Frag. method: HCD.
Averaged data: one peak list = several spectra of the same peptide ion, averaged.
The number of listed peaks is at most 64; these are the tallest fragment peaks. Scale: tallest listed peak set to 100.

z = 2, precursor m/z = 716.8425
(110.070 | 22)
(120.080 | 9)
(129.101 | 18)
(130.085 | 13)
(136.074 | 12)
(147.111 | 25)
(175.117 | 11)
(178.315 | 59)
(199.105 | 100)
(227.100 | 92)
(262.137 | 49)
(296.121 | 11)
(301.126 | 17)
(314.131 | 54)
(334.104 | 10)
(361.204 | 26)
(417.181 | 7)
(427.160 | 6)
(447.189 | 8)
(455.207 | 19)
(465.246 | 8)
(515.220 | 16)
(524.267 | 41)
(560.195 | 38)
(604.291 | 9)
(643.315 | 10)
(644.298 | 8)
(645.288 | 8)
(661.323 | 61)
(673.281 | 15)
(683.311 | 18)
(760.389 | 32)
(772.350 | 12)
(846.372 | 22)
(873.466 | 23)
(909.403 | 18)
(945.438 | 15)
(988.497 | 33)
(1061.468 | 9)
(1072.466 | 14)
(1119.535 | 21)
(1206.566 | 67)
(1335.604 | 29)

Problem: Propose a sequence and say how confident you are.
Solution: PESMDIVHYVDK
Match probability: 0.99
Runners-up: none close

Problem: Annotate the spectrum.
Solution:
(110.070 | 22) [immonium H]
(120.080 | 9) [unassigned]
(129.101 | 18) [y1-H2O]
(130.085 | 13) [y1-NH3]
(136.074 | 12) [immonium Y]
(147.111 | 25) [y1]
(175.117 | 11) [unassigned]
(178.315 | 59) [unassigned]
(199.105 | 100) [a2]
(227.100 | 92) [b2]
(262.137 | 49) [y2]
(296.121 | 11) [b3-H2O]
(301.126 | 17) [int HY]
(314.131 | 54) [b3]
(334.104 | 10) [int SMD]
(361.204 | 26) [y3]
(417.181 | 7) [unassigned]
(427.160 | 6) [b4-H2O]
(447.189 | 8) [int SMDI]
(455.207 | 19) [b8++]
(465.246 | 8) [int DIVH]
(515.220 | 16) [int HYVD]
(524.267 | 41) [y4]
(560.195 | 38) [b5]
(604.291 | 9) [unassigned]
(643.315 | 10) [y5-H2O]
(644.298 | 8) [y5-NH3]
(645.288 | 8) [a6]
(661.323 | 61) [y5]
(673.281 | 15) [b6]
(683.311 | 18) [unassigned]
(760.389 | 32) [y6]
(772.350 | 12) [b7]
(846.372 | 22) [unassigned]
(873.466 | 23) [y7]
(909.403 | 18) [b8]
(945.438 | 15) [unassigned]
(988.497 | 33) [y8]
(1061.468 | 9) [unassigned]
(1072.466 | 14) [b9]
(1119.535 | 21) [y9]
(1206.566 | 67) [y10]
(1335.604 | 29) [y11]

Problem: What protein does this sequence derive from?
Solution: Glutaredoxin 2 (grxB, P0AC59), residues 60 to 71.

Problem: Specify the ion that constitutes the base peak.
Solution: m/z 199.105 is a2: the first 2 residues (PE), charge 1+, minus CO.